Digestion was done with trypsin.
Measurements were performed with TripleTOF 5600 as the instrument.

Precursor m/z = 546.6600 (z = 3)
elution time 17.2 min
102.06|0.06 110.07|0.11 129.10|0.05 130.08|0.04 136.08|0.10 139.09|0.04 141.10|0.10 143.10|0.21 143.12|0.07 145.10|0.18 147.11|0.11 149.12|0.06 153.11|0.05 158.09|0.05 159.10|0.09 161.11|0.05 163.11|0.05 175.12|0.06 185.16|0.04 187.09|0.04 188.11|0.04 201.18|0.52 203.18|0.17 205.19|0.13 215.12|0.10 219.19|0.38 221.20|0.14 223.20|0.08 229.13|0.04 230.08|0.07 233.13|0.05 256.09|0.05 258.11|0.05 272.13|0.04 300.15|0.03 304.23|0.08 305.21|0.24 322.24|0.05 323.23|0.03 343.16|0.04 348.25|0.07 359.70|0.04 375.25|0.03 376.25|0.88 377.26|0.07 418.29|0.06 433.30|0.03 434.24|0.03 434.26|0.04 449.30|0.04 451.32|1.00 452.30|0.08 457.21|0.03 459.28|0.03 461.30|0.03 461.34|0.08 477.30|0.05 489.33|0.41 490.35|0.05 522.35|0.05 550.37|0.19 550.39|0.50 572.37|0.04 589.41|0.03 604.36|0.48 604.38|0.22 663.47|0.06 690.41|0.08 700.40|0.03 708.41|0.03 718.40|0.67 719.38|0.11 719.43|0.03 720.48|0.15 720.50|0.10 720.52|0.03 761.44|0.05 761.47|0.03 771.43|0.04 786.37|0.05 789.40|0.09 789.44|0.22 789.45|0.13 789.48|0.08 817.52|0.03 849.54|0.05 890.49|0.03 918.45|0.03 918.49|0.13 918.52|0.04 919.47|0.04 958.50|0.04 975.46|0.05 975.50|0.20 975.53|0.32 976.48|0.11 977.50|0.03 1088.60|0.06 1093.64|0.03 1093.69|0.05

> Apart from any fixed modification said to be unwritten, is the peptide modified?
Yes, an iTRAQ 8-plex tag on the N-terminus and an iTRAQ 8-plex tag on K10.

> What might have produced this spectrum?
[iTRAQ8plex]-AIDNAEGLVK[iTRAQ8plex]
Est. probability: 99%

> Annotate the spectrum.
451.32 -> y1; 550.39 -> y2; 663.47 -> y3; 720.48 -> y4; 849.54 -> y5; 376.25 -> b1; 489.33 -> b2; 604.36 -> b3; 718.40 -> b4; 789.44 -> b5; 918.49 -> b6; 975.50 -> b7; 1088.60 -> b8; 433.30 -> y1-H2O; 700.40 -> b4-H2O; 771.43 -> b5-H2O; 958.50 -> b7-NH3; 348.25 -> a1; 461.34 -> a2; 690.41 -> a4; 761.44 -> a5; 890.49 -> a6; 230.08 -> internal-DN; 258.11 -> internal-AEG; 300.15 -> internal-EGL; 343.16 -> internal-IDN; 102.06 -> Imm-E; 305.21 -> intact tag

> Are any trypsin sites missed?
No missed sites.